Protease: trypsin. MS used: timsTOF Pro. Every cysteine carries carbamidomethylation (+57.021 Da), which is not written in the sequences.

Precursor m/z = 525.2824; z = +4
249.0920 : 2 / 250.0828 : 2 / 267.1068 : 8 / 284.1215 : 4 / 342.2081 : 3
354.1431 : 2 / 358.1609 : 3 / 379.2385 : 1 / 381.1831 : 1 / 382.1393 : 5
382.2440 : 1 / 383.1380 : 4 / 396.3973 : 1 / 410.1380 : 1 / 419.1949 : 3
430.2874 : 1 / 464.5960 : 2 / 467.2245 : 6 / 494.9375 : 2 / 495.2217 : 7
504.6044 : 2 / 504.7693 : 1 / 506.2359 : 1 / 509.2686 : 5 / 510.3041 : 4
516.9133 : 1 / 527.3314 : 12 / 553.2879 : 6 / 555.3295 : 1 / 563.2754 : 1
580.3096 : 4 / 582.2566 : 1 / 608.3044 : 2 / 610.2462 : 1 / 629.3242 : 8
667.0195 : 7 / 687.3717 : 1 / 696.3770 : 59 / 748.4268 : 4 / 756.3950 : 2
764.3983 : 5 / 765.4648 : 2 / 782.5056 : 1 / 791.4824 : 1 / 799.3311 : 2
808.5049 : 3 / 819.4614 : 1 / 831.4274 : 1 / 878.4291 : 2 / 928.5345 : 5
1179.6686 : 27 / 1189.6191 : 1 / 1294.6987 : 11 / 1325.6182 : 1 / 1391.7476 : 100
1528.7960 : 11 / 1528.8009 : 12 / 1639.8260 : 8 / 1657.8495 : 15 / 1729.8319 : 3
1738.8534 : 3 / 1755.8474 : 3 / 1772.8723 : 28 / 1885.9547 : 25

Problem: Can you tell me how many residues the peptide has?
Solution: Length: 18 residues.

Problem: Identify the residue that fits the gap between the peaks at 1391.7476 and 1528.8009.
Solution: gap=137.0533; residue=histidine (H); residue mass=137.0589

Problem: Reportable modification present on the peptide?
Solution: No, nothing to report.

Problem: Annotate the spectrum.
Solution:
358.1609 int IDE
382.1393 int DEH
495.2217 int IDEH
510.3041 y5-NH3
527.3314 y5
553.2879 y14+++
629.3242 y16+++
667.0195 y17+++
687.3717 y12-H2O++
696.3770 y12++
756.3950 y13-NH3++
782.5056 y7
878.4291 y15-NH3++
928.5345 y8-NH3
1179.6686 y10
1294.6987 y11
1391.7476 y12
1528.8009 y13
1639.8260 y14-H2O
1657.8495 y14
1755.8474 y15-NH3
1772.8723 y15
1885.9547 y16

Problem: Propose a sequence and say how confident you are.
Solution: VLIDEHPDAYYVRPALAR
Estimated probability: 99%

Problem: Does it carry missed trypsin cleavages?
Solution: No.

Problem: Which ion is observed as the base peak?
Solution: m/z 1391.7476 is y12: the last 12 residues (PDAYYVRPALAR), charge 1+.